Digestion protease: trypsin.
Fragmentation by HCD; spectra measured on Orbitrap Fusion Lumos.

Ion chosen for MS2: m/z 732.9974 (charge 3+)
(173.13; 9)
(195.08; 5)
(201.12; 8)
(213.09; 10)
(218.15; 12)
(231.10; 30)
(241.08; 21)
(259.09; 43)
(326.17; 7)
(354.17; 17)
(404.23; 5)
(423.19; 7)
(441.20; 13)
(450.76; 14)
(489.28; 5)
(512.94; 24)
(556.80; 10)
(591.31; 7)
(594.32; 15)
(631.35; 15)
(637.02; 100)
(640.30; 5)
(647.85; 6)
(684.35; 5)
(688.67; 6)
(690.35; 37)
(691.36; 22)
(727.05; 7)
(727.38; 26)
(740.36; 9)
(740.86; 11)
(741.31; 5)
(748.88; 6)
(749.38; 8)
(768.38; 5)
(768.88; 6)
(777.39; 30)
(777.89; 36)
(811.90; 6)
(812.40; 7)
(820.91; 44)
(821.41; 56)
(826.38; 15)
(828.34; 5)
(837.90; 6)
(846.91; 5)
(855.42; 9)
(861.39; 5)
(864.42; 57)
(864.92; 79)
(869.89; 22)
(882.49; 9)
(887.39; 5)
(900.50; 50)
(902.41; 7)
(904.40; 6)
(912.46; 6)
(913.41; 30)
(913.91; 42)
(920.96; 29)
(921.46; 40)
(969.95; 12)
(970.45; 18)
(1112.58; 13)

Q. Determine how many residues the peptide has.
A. The peptide has 19 residues.

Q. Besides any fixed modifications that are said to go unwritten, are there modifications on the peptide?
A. Affirmative: phosphorylation on S10.

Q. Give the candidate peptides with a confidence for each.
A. EELSSGDSLS(+79.97)PDPWKRDAK
Probability: 99%
Next best: none close

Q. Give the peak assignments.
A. 201.12: y2-NH3, 213.09: internal-PD, 218.15: y2, 231.10: a2, 241.08: b2-H2O, 259.09: b2, 354.17: b3-H2O, 441.20: b4-H2O, 450.76: y7++, 489.28: y4, 556.80: y9++, 591.31: y10-H3PO4++, 640.30: y10++, 647.85: y11-H3PO4++, 691.36: y12-H3PO4++, 740.36: y12++, 740.86: y12++ iso1, 748.88: y13-H3PO4++, 749.38: y13-H3PO4++ iso1, 777.39: y14-H3PO4++, 777.89: y14-H3PO4++ iso1, 820.91: y15-H3PO4++, 821.41: y15-H3PO4++ iso1, 826.38: y14++, 861.39: y15-NH3++, 864.42: y16-H3PO4++, 864.92: y16-H3PO4++ iso1, 869.89: y15++, 882.49: y7-H2O, 900.50: y7, 904.40: y16-H2O++, 913.41: y16++, 913.91: y16++ iso1, 920.96: y17-H3PO4++, 921.46: y17-H3PO4++ iso1, 969.95: y17++, 970.45: y17++ iso1, 1112.58: y9

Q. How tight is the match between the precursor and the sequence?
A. The mass error is -1.5 ppm, as the calculated m/z is 732.9985.

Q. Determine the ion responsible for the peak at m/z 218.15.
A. It is y2 at m/z 218.15: the last 2 residues (AK), charge 1+.

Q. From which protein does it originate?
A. Afadin (AFDN, P55196, Homo sapiens), residues 1503 to 1521.

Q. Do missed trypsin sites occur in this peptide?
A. 2 found, after K15 and R16.